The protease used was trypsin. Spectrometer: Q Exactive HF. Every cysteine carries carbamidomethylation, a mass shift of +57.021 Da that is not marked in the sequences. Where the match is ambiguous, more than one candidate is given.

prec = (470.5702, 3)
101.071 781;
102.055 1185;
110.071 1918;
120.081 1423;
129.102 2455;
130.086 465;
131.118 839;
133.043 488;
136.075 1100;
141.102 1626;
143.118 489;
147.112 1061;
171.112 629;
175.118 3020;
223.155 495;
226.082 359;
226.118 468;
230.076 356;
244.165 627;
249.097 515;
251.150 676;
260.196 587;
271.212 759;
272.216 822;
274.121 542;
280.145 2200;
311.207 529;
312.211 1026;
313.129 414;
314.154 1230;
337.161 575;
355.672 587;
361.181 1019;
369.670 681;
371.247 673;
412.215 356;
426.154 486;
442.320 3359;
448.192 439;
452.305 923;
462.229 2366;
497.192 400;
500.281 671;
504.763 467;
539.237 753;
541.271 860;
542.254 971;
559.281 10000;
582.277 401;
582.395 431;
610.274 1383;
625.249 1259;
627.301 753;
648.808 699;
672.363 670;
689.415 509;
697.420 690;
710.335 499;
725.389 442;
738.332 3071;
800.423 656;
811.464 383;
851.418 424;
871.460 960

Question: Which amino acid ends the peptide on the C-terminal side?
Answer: The residue is arginine (R).

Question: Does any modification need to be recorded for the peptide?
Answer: No reportable modification.

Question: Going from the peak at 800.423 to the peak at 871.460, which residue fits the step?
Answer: Delta = 71.037; match: alanine (A) (residue mass 71.037).

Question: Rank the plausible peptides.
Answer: LCQHAQIPTADR
P(correct): 99%

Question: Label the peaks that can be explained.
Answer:
| m/z | ion |
|---|---|
| 101.071 | immonium Q |
| 110.071 | immonium H |
| 133.043 | immonium C(cam) |
| 175.118 | y1 |
| 274.121 | b2 |
| 280.145 | y5 2+ |
| 337.161 | int(QHA) |
| 361.181 | y3 |
| 369.670 | b6 2+ |
| 426.154 | int(CQH) |
| 462.229 | y4 |
| 497.192 | int(CQHA) |
| 504.763 | y9 2+ |
| 539.237 | b4 |
| 541.271 | y5-H2O |
| 542.254 | y5-NH3 |
| 559.281 | y5 |
| 582.277 | a5 |
| 610.274 | b5 |
| 648.808 | y11 2+ |
| 672.363 | y6 |
| 710.335 | a6 |
| 738.332 | b6 |
| 800.423 | y7 |
| 851.418 | b7 |
| 871.460 | y8 |

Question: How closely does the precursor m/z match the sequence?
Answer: m/z (calc) = 470.5700; error = +0.5 ppm.

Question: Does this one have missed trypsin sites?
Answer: None.

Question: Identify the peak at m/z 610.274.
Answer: The signal at m/z 610.274 corresponds to b5, namely the first 5 residues (LCQHA), charge 1+.

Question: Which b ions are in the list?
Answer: b2, b4, b5, b6 and b7.